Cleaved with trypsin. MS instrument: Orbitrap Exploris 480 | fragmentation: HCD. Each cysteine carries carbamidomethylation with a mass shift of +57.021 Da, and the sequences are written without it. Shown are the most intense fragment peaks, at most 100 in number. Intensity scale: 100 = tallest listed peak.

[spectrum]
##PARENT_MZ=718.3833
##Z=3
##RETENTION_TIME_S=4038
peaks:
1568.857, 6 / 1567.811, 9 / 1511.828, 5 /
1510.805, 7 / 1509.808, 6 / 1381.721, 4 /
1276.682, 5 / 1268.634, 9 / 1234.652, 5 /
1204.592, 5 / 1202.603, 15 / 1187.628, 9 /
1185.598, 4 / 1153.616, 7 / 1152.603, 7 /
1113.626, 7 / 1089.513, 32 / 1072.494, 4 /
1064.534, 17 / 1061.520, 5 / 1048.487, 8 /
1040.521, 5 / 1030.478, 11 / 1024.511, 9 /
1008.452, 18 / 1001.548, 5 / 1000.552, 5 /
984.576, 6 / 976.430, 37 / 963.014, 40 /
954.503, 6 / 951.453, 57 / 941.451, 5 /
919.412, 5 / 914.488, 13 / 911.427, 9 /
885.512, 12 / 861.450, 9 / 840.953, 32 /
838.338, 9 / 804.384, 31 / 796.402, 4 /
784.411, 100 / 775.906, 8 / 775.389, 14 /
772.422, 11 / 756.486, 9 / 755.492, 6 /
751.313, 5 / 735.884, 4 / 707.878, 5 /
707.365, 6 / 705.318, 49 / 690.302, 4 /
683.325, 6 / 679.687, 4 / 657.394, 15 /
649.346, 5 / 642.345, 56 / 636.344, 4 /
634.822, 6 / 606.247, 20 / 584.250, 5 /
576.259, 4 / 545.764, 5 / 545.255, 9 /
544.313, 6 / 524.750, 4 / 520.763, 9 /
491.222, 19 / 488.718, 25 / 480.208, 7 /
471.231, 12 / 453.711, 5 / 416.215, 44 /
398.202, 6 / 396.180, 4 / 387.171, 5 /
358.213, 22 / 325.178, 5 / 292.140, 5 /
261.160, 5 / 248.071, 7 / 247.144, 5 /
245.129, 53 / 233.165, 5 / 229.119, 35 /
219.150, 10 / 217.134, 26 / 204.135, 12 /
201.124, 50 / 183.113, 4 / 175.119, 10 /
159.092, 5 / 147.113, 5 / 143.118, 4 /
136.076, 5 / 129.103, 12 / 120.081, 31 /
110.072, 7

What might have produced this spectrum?
VEPFLPGHYEVLDLKPN[+0.9840]GK
Probability correct: 0.95

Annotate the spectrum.
110.072: immonium H | 120.081: immonium F | 129.103: y1-18 | 136.076: immonium Y | 147.113: y1 | 201.124: a2 | 204.135: y2 | 229.119: b2 | 292.140: int. PGH | 358.213: int. PFL | 398.202: y4-18 | 416.215: y4 | 520.763: b9^2 | 544.313: y5 | 584.250: int. PGHYE | 634.822: b11^2 | 642.345: y17^3 | 649.346: int. PFLPGH | 657.394: y6 | 735.884: y13^2 | 772.422: y7 | 784.411: y14^2 | 840.953: y15^2 | 885.512: y8 | 914.488: y16^2 | 954.503: y17-17^2 | 963.014: y17^2 | 984.576: y9 | 1040.521: b9 | 1113.626: y10 | 1268.634: b11 | 1276.682: y11 | 1381.721: b12 | 1567.811: y14